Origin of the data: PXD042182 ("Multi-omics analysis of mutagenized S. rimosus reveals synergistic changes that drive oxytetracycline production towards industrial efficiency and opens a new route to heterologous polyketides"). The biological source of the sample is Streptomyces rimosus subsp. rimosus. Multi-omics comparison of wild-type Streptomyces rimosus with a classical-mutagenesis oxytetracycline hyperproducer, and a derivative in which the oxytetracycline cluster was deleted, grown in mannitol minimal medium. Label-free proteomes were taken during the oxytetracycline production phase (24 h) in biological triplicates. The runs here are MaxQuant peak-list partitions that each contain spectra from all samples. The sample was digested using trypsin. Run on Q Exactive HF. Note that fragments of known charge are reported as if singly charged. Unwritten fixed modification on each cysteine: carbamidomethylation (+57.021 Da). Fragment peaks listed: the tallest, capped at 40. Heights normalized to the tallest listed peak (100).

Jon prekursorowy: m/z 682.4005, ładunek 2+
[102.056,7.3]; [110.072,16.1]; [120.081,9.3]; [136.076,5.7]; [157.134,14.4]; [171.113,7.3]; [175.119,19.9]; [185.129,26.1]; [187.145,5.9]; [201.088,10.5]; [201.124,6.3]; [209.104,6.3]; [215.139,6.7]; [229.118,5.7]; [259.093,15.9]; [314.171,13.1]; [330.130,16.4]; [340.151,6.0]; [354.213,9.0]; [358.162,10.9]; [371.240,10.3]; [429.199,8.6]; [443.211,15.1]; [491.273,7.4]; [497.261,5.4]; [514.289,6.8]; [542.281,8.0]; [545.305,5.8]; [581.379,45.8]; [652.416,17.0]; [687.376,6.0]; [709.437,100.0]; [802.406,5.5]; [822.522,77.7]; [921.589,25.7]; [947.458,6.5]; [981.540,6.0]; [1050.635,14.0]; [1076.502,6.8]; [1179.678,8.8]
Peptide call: LAEEVLGAPLPVR
ID confidence: very high
Other contenders: n/a
Modifications: none
Molecular formula: C62H106N16O18
Calculated monoisotopic mass: 1362.7871 Da
Error: -0.5 ppm
Bond coverage: 9 of 12
Precursor neutral mass: 1362.786 Da
Fragment annotation: immonium E 102.06; a2 157.13; int(LG) 171.11; y1 175.12; b2 185.13; int(AE) 201.09; int(EV-CO) 201.12; int(EV) 229.12; int(EE) 259.09; b3 314.17; int(AEE) 330.13; int(EEV-H2O) 340.15; y3-NH3 354.21; int(EEV) 358.16; y3 371.24; int(AEEV) 429.20; b4 443.21; a5 514.29; b5 542.28; y5 581.38; y6 652.42; y7 709.44; y8 822.52; y9 921.59; y10 1050.64; y11 1179.68